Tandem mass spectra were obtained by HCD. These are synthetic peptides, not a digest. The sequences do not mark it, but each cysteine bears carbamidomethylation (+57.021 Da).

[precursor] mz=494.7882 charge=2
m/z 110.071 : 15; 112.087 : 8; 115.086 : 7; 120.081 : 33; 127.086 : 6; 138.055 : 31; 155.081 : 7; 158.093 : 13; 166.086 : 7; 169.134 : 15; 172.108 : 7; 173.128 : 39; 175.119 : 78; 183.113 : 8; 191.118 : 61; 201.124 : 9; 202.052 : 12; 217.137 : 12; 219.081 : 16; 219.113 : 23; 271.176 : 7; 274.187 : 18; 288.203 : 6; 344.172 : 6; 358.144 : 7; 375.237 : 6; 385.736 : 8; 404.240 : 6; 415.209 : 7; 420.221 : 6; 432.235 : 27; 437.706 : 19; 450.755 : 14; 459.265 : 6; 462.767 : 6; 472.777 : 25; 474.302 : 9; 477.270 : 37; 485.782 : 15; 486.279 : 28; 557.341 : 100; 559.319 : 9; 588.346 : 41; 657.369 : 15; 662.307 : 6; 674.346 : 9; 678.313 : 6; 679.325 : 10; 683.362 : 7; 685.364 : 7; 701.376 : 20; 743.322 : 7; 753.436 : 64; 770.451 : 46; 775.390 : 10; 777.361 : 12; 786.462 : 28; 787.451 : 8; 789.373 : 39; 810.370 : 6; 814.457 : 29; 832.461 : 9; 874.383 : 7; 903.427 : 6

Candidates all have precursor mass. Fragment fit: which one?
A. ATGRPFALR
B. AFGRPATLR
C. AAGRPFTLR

The answer is AFGRPATLR, option B. Per candidate, the matched b and y ions number 5 for A, 9 for B and 5 for C.

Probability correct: 0.98
Ion assignments:
| m/z | ion |
|---|---|
| 557.341 | y5 |
| 175.119 | y1 |
| 753.436 | y7-NH3 |
| 191.118 | a2 |
| 120.081 | imm(F) |
| 814.457 | b8 |
| 786.462 | a8 |
| 486.279 | precursor-NH3++ |
| 432.235 | b4 |
| 219.113 | b2 |
| 701.376 | b7 |
| 485.782 | precursor-H2O++ |
| 450.755 | y8-NH3++ |
| 158.093 | y1-NH3 |
| 385.736 | y7++ |
| 112.087 | imm(R-NH3) |
| 683.362 | b7-H2O |
| 415.209 | b4-NH3 |
| 271.176 | y2-NH3 |
| 288.203 | y2 |
| 459.265 | y8++ |
| 404.240 | a4 |